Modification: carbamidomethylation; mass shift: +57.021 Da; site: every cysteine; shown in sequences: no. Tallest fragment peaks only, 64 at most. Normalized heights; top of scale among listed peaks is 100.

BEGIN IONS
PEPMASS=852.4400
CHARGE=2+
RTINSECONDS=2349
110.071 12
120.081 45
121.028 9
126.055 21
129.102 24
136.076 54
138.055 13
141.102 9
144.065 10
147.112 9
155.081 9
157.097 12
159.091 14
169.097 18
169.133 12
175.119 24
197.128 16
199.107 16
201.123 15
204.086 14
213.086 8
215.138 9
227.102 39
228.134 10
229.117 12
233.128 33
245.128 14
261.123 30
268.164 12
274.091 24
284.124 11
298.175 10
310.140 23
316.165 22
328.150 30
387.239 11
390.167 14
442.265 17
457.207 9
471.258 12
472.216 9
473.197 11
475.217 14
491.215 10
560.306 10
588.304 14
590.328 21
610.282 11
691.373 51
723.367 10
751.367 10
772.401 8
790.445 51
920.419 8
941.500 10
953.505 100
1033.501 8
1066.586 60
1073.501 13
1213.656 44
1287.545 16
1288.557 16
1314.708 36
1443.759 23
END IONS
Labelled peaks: 953.505: y9 | 1066.586: y10 | 136.076: immonium Y | 691.373: y7 | 790.445: y8 | 120.081: immonium F | 1213.656: y11 | 227.102: internal PE | 1314.708: y12 | 233.128: a2 | 261.123: b2 | 328.150: internal PET | 175.119: y1 | 310.140: internal PET-H2O | 1443.759: y13 | 590.328: y6 | 199.107: internal PE-CO | 201.123: internal VT | 588.304: internal PETFL | 390.167: b3 | 475.217: internal PETF | 751.367: b6 | 723.367: a6 | 491.215: b4
Best candidate: YPETFLYVTSSAGIR [99%]
Formula: C79H118N18O24 | Theoretical neutral mass: 1702.8566 Da | Error: +5.2 ppm | Intensity explained: 60% | Order not fixed by the main ion series: Y1-P2, S10-I14

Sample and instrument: Sampled organism(s): Homo sapiens. Recorded for this sample: material: urine; clinical group: healthy; extract: protein fraction (ultrafiltration retentate, digested); fraction: fraction 3-5; method: LC-MS/MS, Q Exactive. Frag. method: HCD.